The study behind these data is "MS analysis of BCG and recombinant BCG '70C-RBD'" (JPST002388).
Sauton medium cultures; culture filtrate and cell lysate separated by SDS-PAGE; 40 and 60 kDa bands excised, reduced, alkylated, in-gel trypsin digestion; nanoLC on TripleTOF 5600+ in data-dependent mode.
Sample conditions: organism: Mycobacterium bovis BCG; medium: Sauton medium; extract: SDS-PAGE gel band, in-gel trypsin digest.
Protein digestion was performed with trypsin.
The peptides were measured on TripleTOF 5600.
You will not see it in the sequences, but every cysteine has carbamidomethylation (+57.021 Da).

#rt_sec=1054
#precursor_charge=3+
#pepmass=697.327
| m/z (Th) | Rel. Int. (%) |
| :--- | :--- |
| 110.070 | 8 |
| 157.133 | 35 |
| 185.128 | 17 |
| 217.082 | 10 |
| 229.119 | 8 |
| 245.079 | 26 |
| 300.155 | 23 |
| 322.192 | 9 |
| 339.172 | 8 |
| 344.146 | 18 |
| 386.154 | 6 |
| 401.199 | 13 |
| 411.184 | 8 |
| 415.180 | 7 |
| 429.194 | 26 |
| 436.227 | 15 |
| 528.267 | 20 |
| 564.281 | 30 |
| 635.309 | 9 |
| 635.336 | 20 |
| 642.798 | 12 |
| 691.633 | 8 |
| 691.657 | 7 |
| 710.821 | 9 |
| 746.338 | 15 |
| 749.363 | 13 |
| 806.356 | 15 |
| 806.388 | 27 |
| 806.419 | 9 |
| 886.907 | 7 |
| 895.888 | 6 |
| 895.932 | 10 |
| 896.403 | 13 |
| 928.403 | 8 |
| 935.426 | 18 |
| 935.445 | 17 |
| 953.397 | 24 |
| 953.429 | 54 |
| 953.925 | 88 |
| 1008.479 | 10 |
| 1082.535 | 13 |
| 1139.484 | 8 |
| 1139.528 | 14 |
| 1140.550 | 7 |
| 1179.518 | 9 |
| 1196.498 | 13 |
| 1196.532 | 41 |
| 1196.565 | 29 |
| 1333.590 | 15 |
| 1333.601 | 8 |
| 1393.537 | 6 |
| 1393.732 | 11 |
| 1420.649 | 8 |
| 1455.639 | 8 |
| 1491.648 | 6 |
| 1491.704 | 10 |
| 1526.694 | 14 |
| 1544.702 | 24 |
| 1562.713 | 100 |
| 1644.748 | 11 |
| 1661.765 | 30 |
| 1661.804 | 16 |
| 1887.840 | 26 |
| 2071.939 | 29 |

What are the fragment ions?
* 322.192 = y2+
* 436.227 = y3+
* 564.281 = y4+
* 635.336 = y5+
* 749.363 = y6+
* 806.388 = y7+
* 935.426 = y8+
* 1139.528 = y10+
* 1196.532 = y11+
* 1333.601 = y12+
* 1420.649 = y13+
* 710.821 = y13++
* 1491.648 = y14+
* 746.338 = y14++
* 1562.713 = y15+
* 1661.765 = y16+
* 895.932 = y17++
* 953.429 = y18++
* 185.128 = b2+
* 300.155 = b3+
* 429.194 = b4+
* 528.267 = b5+
* 1008.479 = b11+
* 642.798 = b13++
* 1455.639 = b15+
* 1526.694 = b16+
* 1179.518 = y11-NH3+
* 1544.702 = y15-H2O+
* 1644.748 = y16-NH3+
* 886.907 = y17-H2O++
* 1887.840 = y18-H2O+
* 411.184 = b4-H2O+
* 157.133 = a2+
* 401.199 = a4+
* 691.657 = precursor-NH3+++
* 229.119 = LD internal
* 344.146 = DEV internal
* 415.180 = DEVA internal
* 110.070 = immonium H
* 953.925 = y18++ isotope

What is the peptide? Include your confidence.
ALDEVAASHGGFEGNAQNFR
Reliability: 99%

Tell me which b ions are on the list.
b2, b3, b4, b5, b11, b13, b15 and b16.

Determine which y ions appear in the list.
y2, y3, y4, y5, y6, y7, y8, y10, y11, y12, y13, y14, y15, y16, y17 and y18.